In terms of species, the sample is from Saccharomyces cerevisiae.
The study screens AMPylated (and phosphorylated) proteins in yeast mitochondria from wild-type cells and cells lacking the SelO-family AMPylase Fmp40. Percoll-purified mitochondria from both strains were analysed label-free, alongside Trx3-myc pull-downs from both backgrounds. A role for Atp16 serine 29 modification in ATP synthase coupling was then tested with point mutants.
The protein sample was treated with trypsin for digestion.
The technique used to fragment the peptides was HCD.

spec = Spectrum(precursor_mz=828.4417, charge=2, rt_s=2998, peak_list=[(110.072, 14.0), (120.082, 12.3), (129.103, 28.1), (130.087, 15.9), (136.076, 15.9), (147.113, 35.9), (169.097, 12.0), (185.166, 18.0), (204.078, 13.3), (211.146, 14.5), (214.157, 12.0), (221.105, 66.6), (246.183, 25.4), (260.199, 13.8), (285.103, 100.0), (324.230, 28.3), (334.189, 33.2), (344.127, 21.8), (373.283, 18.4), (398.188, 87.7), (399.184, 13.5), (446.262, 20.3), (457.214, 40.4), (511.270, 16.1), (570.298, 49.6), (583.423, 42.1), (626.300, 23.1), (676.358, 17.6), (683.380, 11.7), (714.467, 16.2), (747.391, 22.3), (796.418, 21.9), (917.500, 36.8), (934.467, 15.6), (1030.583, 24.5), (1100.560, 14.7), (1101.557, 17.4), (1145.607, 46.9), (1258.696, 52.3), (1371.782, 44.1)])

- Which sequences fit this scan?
  M[+15.9949]HLIDLGIATEAEVK
ID confidence: 0.99

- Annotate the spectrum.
  285.103 = b2; 398.188 = b3; 221.105 = b2-CH4SO; 1258.696 = y12; 1145.607 = y11; 1371.782 = y13; 917.500 = y9; 147.113 = y1; 334.189 = b3-CH4SO; 129.103 = y1-H2O; 246.183 = y2; 1030.583 = y10; 626.300 = b5; 747.391 = y7; 446.262 = y4; 676.358 = y6; 511.270 = b4; 130.087 = y1-NH3; 110.072 = imm(H)

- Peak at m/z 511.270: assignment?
  At m/z 511.270 the ion is b4, which denotes the first 4 residues (MHLI), charge 1+.

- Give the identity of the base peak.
  At m/z 285.103 the ion is b2, which denotes the first 2 residues (MH), charge 1+.

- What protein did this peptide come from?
  Pyruvate dehydrogenase E1 component subunit alpha, mitochondrial (PDA1, P16387), residues 342 to 356.

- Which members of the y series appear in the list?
  y1, y2, y4, y6, y7, y9, y10, y11, y12 and y13.